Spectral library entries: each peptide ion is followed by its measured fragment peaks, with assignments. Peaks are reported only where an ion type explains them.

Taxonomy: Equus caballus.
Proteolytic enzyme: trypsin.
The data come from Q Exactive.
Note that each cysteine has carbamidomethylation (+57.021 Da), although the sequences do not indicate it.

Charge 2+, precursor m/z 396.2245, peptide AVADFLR
143.12 100 a2
158.09 8 y1-NH3
159.08 2 internal AD-CO
171.11 24 b2
175.12 37 y1
187.07 2 internal AD
233.17 26 internal FL-CO
235.11 3 internal DF-CO
261.16 12 internal FL
263.10 4 internal DF
271.18 11 y2-NH3
288.20 5 y2
334.14 13 internal ADF
418.24 6 y3-NH3
435.27 52 y3
533.27 2 y4-NH3
550.30 15 y4
604.31 3 y5-NH3
621.34 66 y5
720.40 2 y6
Confidence: 0.99